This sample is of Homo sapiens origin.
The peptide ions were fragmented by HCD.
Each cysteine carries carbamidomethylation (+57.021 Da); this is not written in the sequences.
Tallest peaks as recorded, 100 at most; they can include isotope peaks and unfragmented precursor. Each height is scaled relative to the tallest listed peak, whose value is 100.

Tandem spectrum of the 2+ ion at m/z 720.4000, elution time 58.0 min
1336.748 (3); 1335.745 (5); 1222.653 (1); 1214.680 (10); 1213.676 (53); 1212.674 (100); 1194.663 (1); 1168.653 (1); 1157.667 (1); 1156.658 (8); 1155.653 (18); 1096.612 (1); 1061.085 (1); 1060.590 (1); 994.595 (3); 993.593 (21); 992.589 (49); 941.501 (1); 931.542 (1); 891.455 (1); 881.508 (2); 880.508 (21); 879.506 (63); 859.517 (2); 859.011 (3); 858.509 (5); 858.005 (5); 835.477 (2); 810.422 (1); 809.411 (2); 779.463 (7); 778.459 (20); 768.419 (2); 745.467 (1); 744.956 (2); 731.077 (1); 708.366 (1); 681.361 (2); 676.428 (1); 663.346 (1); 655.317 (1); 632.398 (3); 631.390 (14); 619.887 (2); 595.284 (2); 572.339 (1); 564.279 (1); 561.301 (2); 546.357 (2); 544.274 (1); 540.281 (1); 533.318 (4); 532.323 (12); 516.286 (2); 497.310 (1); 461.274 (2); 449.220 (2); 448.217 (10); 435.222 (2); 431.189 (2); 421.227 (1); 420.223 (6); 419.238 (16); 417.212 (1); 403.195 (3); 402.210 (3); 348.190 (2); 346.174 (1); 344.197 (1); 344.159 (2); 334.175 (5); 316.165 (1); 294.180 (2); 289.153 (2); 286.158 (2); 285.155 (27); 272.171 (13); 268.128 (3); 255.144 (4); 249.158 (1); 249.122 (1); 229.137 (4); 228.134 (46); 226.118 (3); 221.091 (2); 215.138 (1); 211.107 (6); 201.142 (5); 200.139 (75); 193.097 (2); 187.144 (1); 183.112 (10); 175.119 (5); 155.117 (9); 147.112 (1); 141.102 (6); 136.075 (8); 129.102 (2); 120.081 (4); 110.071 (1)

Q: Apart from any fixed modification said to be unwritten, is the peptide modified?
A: No, none to report.

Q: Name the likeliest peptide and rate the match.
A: NIGYITFVLFPR
Estimated confidence: 90%

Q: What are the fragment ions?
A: 1212.674 y10, 200.139 a2, 879.506 y7, 1213.676 y10+i, 992.589 y8, 228.134 b2, 285.155 b3, 880.508 y7+i, 993.593 y8+i, 778.459 y6, 1155.653 y9, 419.238 y3, 631.390 y5, 272.171 y2, 532.323 y4, 448.217 b4, 1214.680 y10+2i, 1156.658 y9+i, 136.075 imm. Y, 779.463 y6+i, 420.223 a4, 211.107 b2-NH3, 201.142 a2+i, 175.119 y1, 334.175 internal-IGY, 255.144 y2-NH3, 120.081 imm. F, 229.137 b2+i, 268.128 b3-NH3, 632.398 y5+i, 402.210 y3-NH3, 994.595 y8+2i, 221.091 internal-GY, 193.097 internal-GY-CO, 881.508 y7+2i, 286.158 b3+i, 461.274 internal-ITFV, 431.189 b4-NH3, 348.190 internal-TFV, 449.220 b4+i, 809.411 b7, 561.301 b5, 435.222 internal-GYIT, 249.122 internal-TF, 544.274 b5-NH3, 1157.667 y9+2i, 215.138 internal-IT, 1194.663 y10-H2O, 891.455 b8-NH3, 187.144 internal-IT-CO, 421.227 a4+i

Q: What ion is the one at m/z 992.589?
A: You are looking at y8 at m/z 992.589, which corresponds to the last 8 residues (ITFVLFPR), charge 1+.

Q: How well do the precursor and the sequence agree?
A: -8.2 ppm, based on a calculated m/z of 720.4059.